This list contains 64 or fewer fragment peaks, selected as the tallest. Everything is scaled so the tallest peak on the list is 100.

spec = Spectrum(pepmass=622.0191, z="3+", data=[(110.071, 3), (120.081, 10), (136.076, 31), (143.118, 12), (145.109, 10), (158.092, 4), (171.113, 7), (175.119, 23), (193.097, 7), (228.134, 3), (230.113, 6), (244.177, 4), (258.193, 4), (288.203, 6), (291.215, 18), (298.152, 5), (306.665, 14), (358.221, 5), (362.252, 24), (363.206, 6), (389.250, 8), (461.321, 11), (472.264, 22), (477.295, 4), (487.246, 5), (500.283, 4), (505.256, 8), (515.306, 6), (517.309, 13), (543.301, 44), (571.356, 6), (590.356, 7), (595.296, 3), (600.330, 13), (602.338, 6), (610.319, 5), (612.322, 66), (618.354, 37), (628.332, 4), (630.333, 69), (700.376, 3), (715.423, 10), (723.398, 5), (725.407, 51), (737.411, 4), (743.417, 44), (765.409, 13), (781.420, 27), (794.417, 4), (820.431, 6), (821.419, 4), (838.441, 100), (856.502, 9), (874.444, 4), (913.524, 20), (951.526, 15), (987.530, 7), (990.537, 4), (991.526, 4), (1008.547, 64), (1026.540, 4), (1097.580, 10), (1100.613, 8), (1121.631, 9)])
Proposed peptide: (itraq4)-VNNASLIGLGYTQTLR
Conf.: 99%
Elemental formula: C79[13C]3H138N23[15N]O25
Matched intensity: 77%
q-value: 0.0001
From protein: Non-selective voltage-gated ion channel VDAC3 (Vdac3, Q60931)
Measured neutral mass: 1863.035 Da
Peak identities: 838.441: y7 | 630.333: b5 | 612.322: b5-H2O | 1008.547: y9 | 725.407: b6-H2O | 743.417: b6 | 543.301: b4 | 618.354: y5 | 136.076: Imm-Y | 781.420: y6 | 175.119: y1 | 472.264: b3 | 913.524: b8 | 951.526: y8 | 517.309: y4 | 143.118: int. IG-CO | 145.109: cleaved tag | 715.423: a6 | 856.502: b7 | 1121.631: y10 | 389.250: y3 | 171.113: int. IG | 515.306: a4 | 288.203: y2 | 230.113: int. TQ | 820.431: y7-H2O | 602.338: a5 | 358.221: b2 | 990.537: y9-H2O | 991.526: y9-NH3 | 244.177: b1 | 158.092: y1-NH3 | 500.283: y4-NH3 | 821.419: y7-NH3 | 228.134: int. GLG

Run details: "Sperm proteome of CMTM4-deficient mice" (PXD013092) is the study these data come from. The biological material was derived from Mus musculus. Conditions of this sample: material: sperm; itraq mix: Cmtm4 knockout and wild type. Digested with trypsin. MS used: Q Exactive.